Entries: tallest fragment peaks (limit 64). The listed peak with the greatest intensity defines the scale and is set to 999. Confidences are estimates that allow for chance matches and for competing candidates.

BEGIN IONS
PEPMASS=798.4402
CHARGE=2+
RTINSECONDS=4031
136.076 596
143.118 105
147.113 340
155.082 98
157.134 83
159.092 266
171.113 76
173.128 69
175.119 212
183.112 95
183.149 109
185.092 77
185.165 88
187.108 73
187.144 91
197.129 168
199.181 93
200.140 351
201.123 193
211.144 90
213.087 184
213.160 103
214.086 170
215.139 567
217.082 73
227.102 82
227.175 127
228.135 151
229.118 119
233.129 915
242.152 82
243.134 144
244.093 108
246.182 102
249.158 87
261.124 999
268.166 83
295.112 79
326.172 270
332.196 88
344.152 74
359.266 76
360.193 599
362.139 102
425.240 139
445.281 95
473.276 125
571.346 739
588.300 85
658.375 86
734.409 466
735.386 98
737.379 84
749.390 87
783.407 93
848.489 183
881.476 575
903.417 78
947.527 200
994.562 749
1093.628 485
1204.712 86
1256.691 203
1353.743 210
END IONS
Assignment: EIPYVLFYPDLVK
Estimated confidence: near certain
Molecular formula: C80H118N14O20 | Calculated mass: 1594.8647 Da | Precursor error: +0.7 ppm | Explained intensity: 48% | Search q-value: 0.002 | Order not fixed by the main ion series: E1-I2, P9-D10
Peak identities: 147.113 y1+, 246.182 y2+, 359.266 y3+, 571.346 y5+, 734.409 y6+, 881.476 y7+, 994.562 y8+, 1093.628 y9+, 1256.691 y10+, 1353.743 y11+, 243.134 b2+, 215.139 a2+, 326.172 PDL internal, 360.193 PYV internal, 425.240 PDLV internal, 473.276 IPYV internal, 783.407 PYVLFY internal, 136.076 imm. Y

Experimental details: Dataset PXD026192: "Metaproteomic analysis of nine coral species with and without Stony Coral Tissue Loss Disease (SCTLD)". Sample conditions: organism: Meandrina meandrites; material: coral nubbin (tissue with skeleton). The digest was prepared with trypsin. Spectra from Orbitrap Fusion Lumos.